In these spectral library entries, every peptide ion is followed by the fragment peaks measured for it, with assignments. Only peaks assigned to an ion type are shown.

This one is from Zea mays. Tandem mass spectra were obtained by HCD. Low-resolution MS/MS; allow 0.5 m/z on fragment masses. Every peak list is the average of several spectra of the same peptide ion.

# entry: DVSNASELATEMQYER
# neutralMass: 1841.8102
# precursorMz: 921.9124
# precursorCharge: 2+
Peak m/z | relative abundance | label
:--- | :--- | :---
136.05 | 26 | Imm-Y
175.10 | 37 | y1
187.19 | 50 | a2
215.13 | 32 | b2
467.24 | 20 | y3
487.35 | 32 | b5
595.37 | 23 | y4
726.43 | 40 | y5
727.46 | 21 | y5 isotope
855.47 | 28 | y6
856.59 | 18 | y6 isotope
956.49 | 62 | y7
957.46 | 41 | y7 isotope
1027.53 | 100 | y8
1028.55 | 78 | y8 isotope
1140.65 | 64 | y9
1141.61 | 34 | y9 isotope
1269.58 | 31 | y10
1270.60 | 29 | y10 isotope
1356.66 | 65 | y11
1357.73 | 44 | y11 isotope
1427.54 | 23 | y12
Estimated confidence: 0.99

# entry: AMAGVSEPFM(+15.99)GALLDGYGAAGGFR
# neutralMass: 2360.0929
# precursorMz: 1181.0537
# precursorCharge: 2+
Peak m/z | relative abundance | label
:--- | :--- | :---
136.04 | 49 | Imm-Y
175.07 | 56 | y1 or a2
203.07 | 48 | b2
331.08 | 33 | b4
402.23 | 41 | a5
507.16 | 31 | y5
635.24 | 37 | y7
743.50 | 31 | b8
855.41 | 100 | y9
858.50 | 59 | y17^2
890.56 | 32 | b9
970.40 | 53 | y10
1083.48 | 60 | y11
1196.52 | 35 | y12
1324.68 | 51 | y14
1715.90 | 39 | y17
Estimated confidence: 0.99